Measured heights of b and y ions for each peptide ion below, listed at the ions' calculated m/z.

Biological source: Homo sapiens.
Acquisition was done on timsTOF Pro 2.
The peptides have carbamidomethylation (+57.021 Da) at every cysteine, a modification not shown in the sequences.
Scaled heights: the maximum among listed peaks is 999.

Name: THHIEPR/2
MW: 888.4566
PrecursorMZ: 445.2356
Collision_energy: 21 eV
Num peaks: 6
239.114 815 b(2)
376.173 547 b(3)
401.214 580 y(3)
514.298 592 y(4)
618.299 999 b(5)
651.357 720 y(5)

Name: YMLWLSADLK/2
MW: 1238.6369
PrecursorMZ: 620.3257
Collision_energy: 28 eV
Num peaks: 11
260.197 61 y(2)
295.111 445 b(2)
408.195 239 b(3)
446.261 386 y(4)
533.293 285 y(5)
594.274 131 b(4)
646.377 510 y(6)
707.359 192 b(5)
832.456 999 y(7)
945.540 400 y(8)
980.455 253 b(8)

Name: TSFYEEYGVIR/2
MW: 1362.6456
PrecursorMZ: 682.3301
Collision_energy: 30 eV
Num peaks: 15
288.203 373 y(2)
336.155 999 b(3)
387.271 254 y(3)
444.293 293 y(4)
499.219 516 b(4)
607.356 500 y(5)
628.261 214 b(5)
736.399 456 y(6)
757.304 357 b(6)
865.441 975 y(7)
1028.505 900 y(8)
1076.457 480 b(9)
1175.573 444 y(9)
1189.541 369 b(10)
1262.605 365 y(10)

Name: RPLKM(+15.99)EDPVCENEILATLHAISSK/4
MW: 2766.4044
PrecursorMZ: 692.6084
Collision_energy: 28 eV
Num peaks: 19
254.161 560 b(2)
367.245 775 b(3)
434.261 524 y(4)
443.726 900 b(7)²⁺
464.267 999 y(9)²⁺
621.802 788 b(10)²⁺
642.357 143 y(6)
642.376 466 b(5)
743.345 40 b(12)²⁺
807.866 542 b(13)²⁺
843.430 354 y(15)²⁺
856.489 430 y(8)
864.408 529 b(14)²⁺
886.445 264 b(7)
927.526 426 y(9)
941.491 824 y(17)²⁺
1006.993 403 b(17)²⁺
1040.610 605 y(10)
1082.566 484 b(9)